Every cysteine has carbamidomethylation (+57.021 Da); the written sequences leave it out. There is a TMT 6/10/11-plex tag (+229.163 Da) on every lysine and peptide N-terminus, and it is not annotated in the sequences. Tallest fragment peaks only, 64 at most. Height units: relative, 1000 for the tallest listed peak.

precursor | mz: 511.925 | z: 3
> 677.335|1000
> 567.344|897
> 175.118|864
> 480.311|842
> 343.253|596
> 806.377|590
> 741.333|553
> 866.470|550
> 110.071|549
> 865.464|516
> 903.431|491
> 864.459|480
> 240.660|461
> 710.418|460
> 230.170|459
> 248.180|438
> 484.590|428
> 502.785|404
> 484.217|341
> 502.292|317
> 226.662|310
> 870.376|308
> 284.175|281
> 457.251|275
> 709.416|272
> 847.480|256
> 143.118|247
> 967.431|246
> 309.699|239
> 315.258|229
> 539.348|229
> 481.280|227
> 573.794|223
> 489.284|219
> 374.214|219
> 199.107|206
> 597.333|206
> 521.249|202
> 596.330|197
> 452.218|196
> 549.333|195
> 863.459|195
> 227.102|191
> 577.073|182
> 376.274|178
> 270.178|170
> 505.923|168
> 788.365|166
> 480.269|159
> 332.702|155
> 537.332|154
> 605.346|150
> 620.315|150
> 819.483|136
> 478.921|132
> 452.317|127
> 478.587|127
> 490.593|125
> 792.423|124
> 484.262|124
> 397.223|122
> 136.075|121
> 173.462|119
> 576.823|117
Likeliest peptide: IHSPEGYM[Oxidation]QAR [99%]
Molecular formula: C63[13C]4H105N18[15N]O20S; Monoisotopic mass: 1532.7609 Da; Intensity explained: 56%; Organism: Chaetomium thermophilum
Assignments: [(110.071, "imm(H)"), (136.075, "imm(Y)"), (175.118, "y(1)"), (230.170, "intact tag"), (240.660, "b(2)^2"), (284.175, "b(3)^2"), (315.258, "a(1)"), (332.702, "b(4)^2"), (343.253, "b(1)"), (374.214, "y(3)"), (397.223, "b(5)^2"), (452.218, "y(8)-64^2"), (452.317, "a(2)"), (457.251, "y(4)-64"), (480.311, "b(2)"), (484.217, "y(8)^2"), (490.593, "parent-64^3"), (505.923, "parent-18^3"), (521.249, "y(4)"), (539.348, "a(3)"), (549.333, "b(3)-18"), (567.344, "b(3)"), (620.315, "y(5)-64"), (677.335, "y(6)-64"), (741.333, "y(6)"), (806.377, "y(7)-64"), (870.376, "y(7)"), (903.431, "y(8)-64"), (967.431, "y(8)")]

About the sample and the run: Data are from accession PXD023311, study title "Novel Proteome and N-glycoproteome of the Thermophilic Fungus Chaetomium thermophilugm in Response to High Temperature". Taxonomy: Thermochaetoides thermophila. Conditions of this sample: strain: CGMCC 3.17990; material: mycelium; medium: CCM medium; time: 3 days growth; temperature: 30, 50 and 55 °C mixed in one TMT set; fraction: 1. The digest was prepared with trypsin. Precursors were fragmented using HCD; instrument: Q Exactive Plus.